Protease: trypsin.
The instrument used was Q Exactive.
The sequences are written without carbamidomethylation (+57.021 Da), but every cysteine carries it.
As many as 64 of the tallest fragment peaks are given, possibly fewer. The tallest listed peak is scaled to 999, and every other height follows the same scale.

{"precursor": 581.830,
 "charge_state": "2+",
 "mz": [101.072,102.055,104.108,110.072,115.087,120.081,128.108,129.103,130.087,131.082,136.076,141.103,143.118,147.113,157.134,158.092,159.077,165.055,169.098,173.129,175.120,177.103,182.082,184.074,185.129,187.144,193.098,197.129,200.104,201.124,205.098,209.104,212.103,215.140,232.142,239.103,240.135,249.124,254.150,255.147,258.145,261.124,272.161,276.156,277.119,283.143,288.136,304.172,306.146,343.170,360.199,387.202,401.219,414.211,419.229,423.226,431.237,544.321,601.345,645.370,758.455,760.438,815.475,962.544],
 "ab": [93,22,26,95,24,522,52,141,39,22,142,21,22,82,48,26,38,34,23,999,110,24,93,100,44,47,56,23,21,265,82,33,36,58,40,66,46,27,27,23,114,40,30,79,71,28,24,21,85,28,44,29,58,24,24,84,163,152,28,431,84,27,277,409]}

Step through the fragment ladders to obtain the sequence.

The neutral mass of the precursor (m/z 581.830, 2+) is 1161.645 Da.

Start at 19.018 (water plus a proton) and follow the y series from the C-terminus:
y1 175.120: +156.102 = R
y2 232.142: +57.022 = G
y3 360.199: +128.057 = Q
y4 431.237: +71.038 = A
y5 544.321: +113.084 = L/I
y6 645.370: +101.049 = T
y7 758.455: +113.085 = L/I
y8 815.475: +57.020 = G
y9 962.544: +147.069 = F
Spacing between the final y ion and MH+: 200.11 = a gap that fits L/I + S, or T + V (order open)

Partial sequence: {200.11}FGLTLAQGR. Mass does not tell L from I, so L stands for either.

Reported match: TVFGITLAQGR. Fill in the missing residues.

TV accounts for the 200.11 gap (calc. 200.116).
The peptide's calculated mass is 1161.651 Da.

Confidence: confident, 99%
Peak annotations: Imm-Q (101.072) | Imm-F (120.081) | int. LA-CO (157.134) | y1-NH3 (158.092) | a2 (173.129) | y1 (175.120) | int. FG-CO (177.103) | int. LA (185.129) | int. IT-CO (187.144) | int. IT-H2O (197.129) | int. AQ (200.104) | b2 (201.124) | int. FG (205.098) | int. IT (215.140) | y2 (232.142) | int. GIT-H2O (254.150) | int. GIT (272.161) | y3-NH3 (343.170) | y3 (360.199) | b4-H2O (387.202) | y4-NH3 (414.211) | int. FGIT (419.229) | y4 (431.237) | y5 (544.321) | y6 (645.370) | y7 (758.455) | y8 (815.475) | y9 (962.544)